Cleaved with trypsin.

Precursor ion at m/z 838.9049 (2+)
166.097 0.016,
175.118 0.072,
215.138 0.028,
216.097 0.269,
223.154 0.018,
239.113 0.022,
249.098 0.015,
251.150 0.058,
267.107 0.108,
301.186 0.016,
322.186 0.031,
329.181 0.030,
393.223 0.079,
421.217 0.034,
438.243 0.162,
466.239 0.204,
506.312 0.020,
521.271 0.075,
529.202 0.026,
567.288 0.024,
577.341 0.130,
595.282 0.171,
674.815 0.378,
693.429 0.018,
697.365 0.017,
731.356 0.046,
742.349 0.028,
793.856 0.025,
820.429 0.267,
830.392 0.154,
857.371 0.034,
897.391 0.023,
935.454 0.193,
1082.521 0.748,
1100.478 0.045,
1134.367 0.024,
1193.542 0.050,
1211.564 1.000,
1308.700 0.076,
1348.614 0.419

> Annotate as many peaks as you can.
y1 at 175.118, b2 at 216.097, internal-LH-CO at 223.154, internal-HE-CO at 239.113, internal-HE-H2O at 249.098, internal-LH at 251.150, internal-HE at 267.107, a3 at 301.186, y2 at 322.186, b3 at 329.181, y3 at 393.223, a4 at 438.243, b4 at 466.239, internal-HEFD at 529.202, a5 at 567.288, y5 at 577.341, b5 at 595.282, y11^2+ at 674.815, y12^2+ at 731.356, b6 at 742.349, y7 at 820.429, precursor-NH3^2+ at 830.392, b7 at 857.371, y8 at 935.454, y9 at 1082.521, y10 at 1211.564, y11 at 1348.614

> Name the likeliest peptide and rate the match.
TNLHEFDNEALAFR
Conf.: almost certain

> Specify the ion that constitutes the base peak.
m/z 1211.564 is y10: the last 10 residues (EFDNEALAFR), charge 1+.

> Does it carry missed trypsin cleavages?
Zero.

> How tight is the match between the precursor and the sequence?
theoretical_mz=838.9050; error=-0.1 ppm.

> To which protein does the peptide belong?
SUPPRESSOR-OF-WHITE-APRICOT/SURP RNA-binding domain containing protein 1 (SWAP1, O49570), residues 342 to 355.